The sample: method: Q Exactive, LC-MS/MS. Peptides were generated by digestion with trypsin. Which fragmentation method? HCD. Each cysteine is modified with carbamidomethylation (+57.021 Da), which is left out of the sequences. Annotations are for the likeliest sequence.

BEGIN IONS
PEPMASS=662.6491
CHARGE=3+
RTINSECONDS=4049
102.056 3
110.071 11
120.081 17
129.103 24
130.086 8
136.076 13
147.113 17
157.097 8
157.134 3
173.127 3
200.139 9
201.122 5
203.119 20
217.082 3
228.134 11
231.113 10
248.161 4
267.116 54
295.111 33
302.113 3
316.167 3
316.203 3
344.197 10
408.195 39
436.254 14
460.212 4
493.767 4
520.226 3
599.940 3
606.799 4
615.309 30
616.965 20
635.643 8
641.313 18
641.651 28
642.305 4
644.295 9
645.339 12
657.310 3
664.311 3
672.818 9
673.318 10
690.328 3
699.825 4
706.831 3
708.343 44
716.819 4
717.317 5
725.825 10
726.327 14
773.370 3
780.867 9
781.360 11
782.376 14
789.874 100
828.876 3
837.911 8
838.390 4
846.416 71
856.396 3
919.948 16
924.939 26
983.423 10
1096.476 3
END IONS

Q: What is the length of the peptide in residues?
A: 16 amino acid residues.

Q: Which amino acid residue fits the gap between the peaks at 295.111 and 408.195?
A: The spacing of 113.084 matches leucine or isoleucine (L/I), whose residue mass is 113.084.

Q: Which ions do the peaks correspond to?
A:
- immonium E, 102.056
- immonium H, 110.071
- immonium F, 120.081
- y1-H2O, 129.103
- y1-NH3, 130.086
- immonium Y, 136.076
- y1, 147.113
- b2-CH4SO, 231.113
- a2, 267.116
- b2, 295.111
- b3-CH4SO, 344.197
- b3, 408.195
- y7++, 436.254
- y8++, 493.767
- y10-NH3++, 606.799
- y10++, 615.309
- p-CH4SO+++, 641.313
- p-CH4SO+++ iso1, 641.651
- y11-NH3++, 664.311
- y11++, 672.818
- y11++ iso1, 673.318
- y12-NH3++, 699.825
- y12++, 708.343
- y13-H2O++, 780.867
- y13-NH3++, 781.360
- y13++, 789.874
- y14++, 846.416
- y15++, 919.948

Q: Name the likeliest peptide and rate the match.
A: M(ox)FLYADNEDRAGRFHK (confidence 0.99)

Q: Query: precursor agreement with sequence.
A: Referenced to the computed m/z of 662.6477, the error is +2.1 ppm.

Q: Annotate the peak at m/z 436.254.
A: Identity of m/z 436.254: y7++ - the last 7 residues (RAGRFHK), charge 2+.

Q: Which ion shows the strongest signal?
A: The ion y13++ gives the peak at m/z 789.874; it corresponds to the last 13 residues (YADNEDRAGRFHK), charge 2+.